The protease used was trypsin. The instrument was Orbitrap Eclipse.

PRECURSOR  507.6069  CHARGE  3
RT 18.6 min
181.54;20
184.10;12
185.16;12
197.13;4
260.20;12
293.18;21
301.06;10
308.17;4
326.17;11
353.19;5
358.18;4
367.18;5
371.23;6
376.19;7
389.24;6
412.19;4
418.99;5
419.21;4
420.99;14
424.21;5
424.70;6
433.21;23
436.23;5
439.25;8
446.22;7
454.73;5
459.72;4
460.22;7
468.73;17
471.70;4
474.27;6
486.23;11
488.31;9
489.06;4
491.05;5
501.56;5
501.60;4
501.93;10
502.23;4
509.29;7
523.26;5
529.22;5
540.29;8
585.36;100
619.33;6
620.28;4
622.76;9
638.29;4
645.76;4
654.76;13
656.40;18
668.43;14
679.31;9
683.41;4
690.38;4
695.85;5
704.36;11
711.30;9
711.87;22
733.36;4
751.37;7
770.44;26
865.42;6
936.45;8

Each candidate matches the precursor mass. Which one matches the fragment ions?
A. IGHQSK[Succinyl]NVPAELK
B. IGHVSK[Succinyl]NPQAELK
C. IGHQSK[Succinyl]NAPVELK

C; IGHQSK[Succinyl]NAPVELK.

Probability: 0.90
Labelled peaks: internal PV (197.13); y2 (260.20); y5++ (293.18); b3 (308.17); internal PVE (326.17); b6-H2O++ (367.18); y3-H2O (371.23); b6++ (376.19); y3 (389.24); b7-H2O++ (424.21); b7-NH3++ (424.70); b7++ (433.21); b4 (436.23); internal PVEL (439.25); b8-H2O++ (459.72); b8-NH3++ (460.22); b8++ (468.73); y4 (488.31); precursor-H2O+++ (501.60); precursor-NH3+++ (501.93); b5 (523.26); y5 (585.36); y6 (656.40); y12-NH3++ (695.85); y12++ (704.36); b6-H2O (733.36); b6 (751.37); y7 (770.44); b7 (865.42); b8 (936.45)